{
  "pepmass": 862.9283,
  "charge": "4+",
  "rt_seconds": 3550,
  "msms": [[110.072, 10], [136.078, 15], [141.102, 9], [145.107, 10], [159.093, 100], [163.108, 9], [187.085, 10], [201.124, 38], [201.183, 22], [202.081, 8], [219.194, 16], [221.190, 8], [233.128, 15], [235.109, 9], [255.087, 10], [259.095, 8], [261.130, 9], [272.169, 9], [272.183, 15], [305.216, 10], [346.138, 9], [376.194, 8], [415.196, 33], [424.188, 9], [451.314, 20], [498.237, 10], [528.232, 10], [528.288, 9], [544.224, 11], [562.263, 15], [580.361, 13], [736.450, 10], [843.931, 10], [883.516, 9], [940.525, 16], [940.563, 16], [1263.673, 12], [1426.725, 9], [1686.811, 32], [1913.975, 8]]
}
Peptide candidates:
1. DIWIFDIDETSLSNLPYYADHGFGVEK(itraq8) (confidence 90%)
Modified residues: an iTRAQ 8-plex tag on K27
Precursor error: +0.7 ppm
Intensity explained: 63%
Backbone bonds with an ion: 11 of 26
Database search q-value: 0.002
Measured neutral mass: 3447.684 Da
Order not fixed by the main ion series: D1-W3, F5-S13, N14-L15, P16-Y17, A19-H21, G24-V25
Matched peaks:
mz,ion
451.314,y1 +K(itraq8)
580.361,y2 +E
736.450,y4 +GV
883.516,y5 +F
940.525,y6 +G
1263.673,y9 +ADH
1426.725,y10 +Y
1686.811,y12 +PY
843.931,y12 2+
1913.975,y14 +NL
415.196,b3 +DIW
528.288,b4 +I
201.124,a2
202.081,internal-SN
235.109,internal-YA
424.188,internal-PYY
562.263,internal-WIFD
110.072,immonium H
136.078,immonium Y
159.093,immonium W

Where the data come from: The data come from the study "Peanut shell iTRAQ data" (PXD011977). Source organism: Arachis hypogaea. Conditions of this sample: run type: fraction series; material: shell; extract: high-pH reversed-phase peptide fraction; itraq channels: mixed treatment conditions. Cleavage enzyme: trypsin. Instrument: TripleTOF 5600.